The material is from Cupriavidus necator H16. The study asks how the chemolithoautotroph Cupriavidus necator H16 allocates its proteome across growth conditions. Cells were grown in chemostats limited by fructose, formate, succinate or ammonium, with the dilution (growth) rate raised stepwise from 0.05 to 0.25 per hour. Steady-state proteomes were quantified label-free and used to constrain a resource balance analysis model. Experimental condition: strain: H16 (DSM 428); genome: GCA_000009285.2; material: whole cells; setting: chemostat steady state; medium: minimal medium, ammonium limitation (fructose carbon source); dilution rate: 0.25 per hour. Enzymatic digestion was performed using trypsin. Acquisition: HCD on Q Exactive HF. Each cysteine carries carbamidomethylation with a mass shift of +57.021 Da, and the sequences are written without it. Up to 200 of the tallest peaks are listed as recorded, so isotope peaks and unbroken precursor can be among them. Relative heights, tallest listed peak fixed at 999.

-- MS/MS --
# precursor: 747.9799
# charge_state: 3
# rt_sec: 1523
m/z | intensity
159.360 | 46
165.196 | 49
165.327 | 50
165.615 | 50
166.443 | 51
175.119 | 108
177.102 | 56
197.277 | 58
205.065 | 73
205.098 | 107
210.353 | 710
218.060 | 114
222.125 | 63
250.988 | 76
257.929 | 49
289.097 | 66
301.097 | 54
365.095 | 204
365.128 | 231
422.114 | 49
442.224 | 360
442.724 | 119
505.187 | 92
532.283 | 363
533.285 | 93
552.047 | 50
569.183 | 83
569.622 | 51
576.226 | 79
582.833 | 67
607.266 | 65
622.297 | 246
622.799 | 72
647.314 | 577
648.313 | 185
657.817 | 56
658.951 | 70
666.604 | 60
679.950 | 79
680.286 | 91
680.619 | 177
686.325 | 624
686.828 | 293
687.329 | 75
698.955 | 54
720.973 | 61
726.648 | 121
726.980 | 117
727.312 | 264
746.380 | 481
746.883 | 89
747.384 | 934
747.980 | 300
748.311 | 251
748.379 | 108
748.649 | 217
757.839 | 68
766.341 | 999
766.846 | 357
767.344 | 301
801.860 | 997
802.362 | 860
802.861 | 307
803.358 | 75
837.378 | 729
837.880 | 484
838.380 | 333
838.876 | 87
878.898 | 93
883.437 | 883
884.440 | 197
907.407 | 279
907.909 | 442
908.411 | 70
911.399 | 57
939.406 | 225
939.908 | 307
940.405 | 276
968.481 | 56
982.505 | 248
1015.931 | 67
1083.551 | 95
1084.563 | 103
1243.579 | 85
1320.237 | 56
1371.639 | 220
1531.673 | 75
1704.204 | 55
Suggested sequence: FGCGM[+15.9949]AACGACTVHVN[+0.9840]GQATR (prob. 99%)
Modifications: oxidation on M5 and deamidation on N16
Elemental formula: C88H140N30O31S4
Monoisotopic mass: 2240.9184 Da
Precursor error: -0.2 ppm
Matched intensity: 83%
Source protein: (2Fe-2S)-binding protein (coxS2, Q0KDS3)
Position in protein: 38-58
Labelled peaks:
175.119  y1
177.102  a2
205.065  internal-GM[+15.9949]
205.098  b2
218.060  internal-GC
289.097  internal-ACG
365.095  internal-CGM[+15.9949]
365.128  b3
422.114  internal-GCGM[+15.9949]
442.224  y8 2+
442.724  y8 2+ iso1
505.187  b5-CH4SO
532.283  y5
533.285  y5 iso1
569.183  b5
576.226  b6-CH4SO
622.297  y11 2+
622.799  y11 2+ iso1
647.314  y6
648.313  y6 iso1
657.817  y12 2+
679.950  y19 3+
680.286  y19 3+ iso1
680.619  y19 3+ iso2
686.325  y13 2+
686.828  y13 2+ iso1
687.329  y13 2+ iso2
698.955  y20 3+
726.648  parent-CH4SO 3+
726.980  parent-CH4SO 3+ iso1
727.312  parent-CH4SO 3+ iso2
746.380  y7
747.980  parent 3+
748.311  parent 3+ iso1
748.649  parent 3+ iso2
766.341  y14 2+
766.846  y14 2+ iso1
767.344  y14 2+ iso2
801.860  y15 2+
802.362  y15 2+ iso1
802.861  y15 2+ iso2
803.358  y15 2+ iso3
837.378  y16 2+
837.880  y16 2+ iso1
838.380  y16 2+ iso2
838.876  y16 2+ iso3
883.437  y8
884.440  y8 iso1
907.407  y18-CH4SO 2+
907.909  y18-CH4SO 2+ iso1
908.411  y18-CH4SO 2+ iso2
939.406  y18 2+
939.908  y18 2+ iso1
940.405  y18 2+ iso2
982.505  y9
1083.551  y10
1084.563  y10 iso1
1243.579  y11
1371.639  y13
1531.673  y14